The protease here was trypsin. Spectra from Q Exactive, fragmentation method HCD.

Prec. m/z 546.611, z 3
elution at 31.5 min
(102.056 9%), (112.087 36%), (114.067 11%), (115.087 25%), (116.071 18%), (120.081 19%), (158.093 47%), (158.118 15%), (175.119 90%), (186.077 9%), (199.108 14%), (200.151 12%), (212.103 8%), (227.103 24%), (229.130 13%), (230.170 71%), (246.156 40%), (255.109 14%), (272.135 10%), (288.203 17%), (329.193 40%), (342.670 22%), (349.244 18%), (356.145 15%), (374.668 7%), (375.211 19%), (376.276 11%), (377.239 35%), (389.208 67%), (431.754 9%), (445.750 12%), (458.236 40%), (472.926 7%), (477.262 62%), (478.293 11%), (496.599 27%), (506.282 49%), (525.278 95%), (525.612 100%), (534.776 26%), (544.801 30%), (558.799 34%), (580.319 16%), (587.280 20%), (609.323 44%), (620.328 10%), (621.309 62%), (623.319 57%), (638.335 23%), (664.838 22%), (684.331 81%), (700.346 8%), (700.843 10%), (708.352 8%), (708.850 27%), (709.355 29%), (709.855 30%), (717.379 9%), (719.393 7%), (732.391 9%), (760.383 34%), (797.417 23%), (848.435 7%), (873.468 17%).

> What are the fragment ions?
* 525.612 = prec-CH4SO+++ isotope
* 525.278 = prec-CH4SO+++
* 175.119 = y1
* 684.331 = y6-CH4SO
* 230.170 = intact tag
* 389.208 = b4++
* 621.309 = b3
* 623.319 = b8++
* 506.282 = b2
* 158.093 = y1-NH3
* 458.236 = y4-CH4SO
* 246.156 = y2
* 329.193 = y3-CH4SO
* 112.087 = Imm-R-NH3
* 377.239 = b1
* 760.383 = b4-NH3
* 558.799 = b7++
* 797.417 = y7-CH4SO
* 342.670 = y6-CH4SO++
* 587.280 = y5-CH4SO
* 120.081 = Imm-F
* 349.244 = a1
* 873.468 = b5-NH3
* 356.145 = internal-PEE
* 229.130 = y2-NH3
* 445.750 = b5++
* 102.056 = Imm-E
* 374.668 = y6++

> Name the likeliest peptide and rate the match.
[TMT6plex]-FEDRLPEEM[Oxidation]AR
Confidence: 0.99

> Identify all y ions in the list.
y1, y2 and y6.

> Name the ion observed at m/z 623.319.
m/z 623.319: b8++, the first 8 residues (FEDRLPEE), charge 2+.

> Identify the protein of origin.
Serine/threonine-protein kinase MRCK alpha (Cdc42bpa, Q3UU96), residues 169 to 179.

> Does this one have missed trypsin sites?
1: after R4.